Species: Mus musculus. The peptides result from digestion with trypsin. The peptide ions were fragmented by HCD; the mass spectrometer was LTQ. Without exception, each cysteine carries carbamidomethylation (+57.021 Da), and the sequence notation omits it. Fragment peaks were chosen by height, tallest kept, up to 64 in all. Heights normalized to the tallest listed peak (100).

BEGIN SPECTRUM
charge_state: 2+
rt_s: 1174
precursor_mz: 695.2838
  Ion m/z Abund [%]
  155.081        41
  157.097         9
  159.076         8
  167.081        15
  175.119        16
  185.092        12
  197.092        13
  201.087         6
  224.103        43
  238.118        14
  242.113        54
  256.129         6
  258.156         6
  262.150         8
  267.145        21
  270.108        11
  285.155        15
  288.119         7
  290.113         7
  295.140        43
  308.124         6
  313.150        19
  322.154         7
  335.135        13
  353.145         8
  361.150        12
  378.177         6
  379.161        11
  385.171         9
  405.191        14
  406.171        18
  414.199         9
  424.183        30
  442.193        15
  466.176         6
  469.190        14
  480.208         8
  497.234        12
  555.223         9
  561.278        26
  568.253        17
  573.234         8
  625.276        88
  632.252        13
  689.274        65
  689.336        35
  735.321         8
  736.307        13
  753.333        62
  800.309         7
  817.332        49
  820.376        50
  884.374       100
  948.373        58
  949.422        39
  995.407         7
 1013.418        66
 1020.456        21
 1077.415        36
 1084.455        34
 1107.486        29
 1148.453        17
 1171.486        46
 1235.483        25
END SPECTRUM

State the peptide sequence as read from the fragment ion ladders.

The precursor at m/z 695.2838 with charge 2+ has a neutral mass of 1388.553 Da.

y ions in order from the C-terminus, measured from water plus a proton (19.018):
y1 175.119: +156.101 = R
y2 322.154: +147.035 = M(+15.99)
y3 469.190: +147.036 = M(+15.99)
y4 632.252: +163.062 = Y
y5 689.274: +57.022 = G
y6 817.332: +128.058 = Q
y7 948.373: +131.041 = M
y8 1077.415: +129.042 = E
y9 1148.453: +71.038 = A
y10 1235.483: +87.030 = S
Step from the final y ion to the whole peptide (MH+): 154.08 = a gap that may be G + P (this step gives no order)

b ions in order from the N-terminus, measured from a proton (1.007):
b2 155.081: +154.074 = a gap that may be G + P (this step gives no order)
b3 242.113: +87.032 = S
b4 313.150: +71.037 = A
b5 442.193: +129.043 = E
b6 573.234: +131.041 = M

That gives <154.074>SAEMQGYM[+15.9949]M[+15.9949]R; these steps do not settle the rest.

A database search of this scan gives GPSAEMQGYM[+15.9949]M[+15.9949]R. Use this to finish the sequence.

154.074 Da is GP, whose residues add up to 154.074.
Peptide mass: 1388.552 Da (calculated).

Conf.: 99%
Peak assignments: 155.08 [b2]; 175.12 [y1]; 224.10 [b3-H2O]; 238.12 [internal PSA-H2O]; 242.11 [b3]; 256.13 [internal PSA]; 258.16 [y2-CH4SO]; 270.11 [internal SAE-H2O]; 285.16 [a4]; 288.12 [internal SAE]; 295.14 [b4-H2O]; 313.15 [b4]; 322.15 [y2]; 385.17 [internal PSAE]; 405.19 [y3-CH4SO]; 414.20 [a5]; 424.18 [b5-H2O]; 442.19 [b5]; 466.18 [y7-NH3(2+)]; 469.19 [y3]; 555.22 [b6-H2O]; 568.25 [y4-CH4SO]; 573.23 [b6]; 625.28 [y5-CH4SO]; 632.25 [y4]; 689.27 [y5]; 753.33 [y6-CH4SO]; 800.31 [y6-NH3]; 817.33 [y6]; 884.37 [y7-CH4SO]; 948.37 [y7]; 1013.42 [y8-CH4SO]; 1077.42 [y8]; 1084.46 [y9-CH4SO]; 1148.45 [y9]; 1171.49 [y10-CH4SO]; 1235.48 [y10]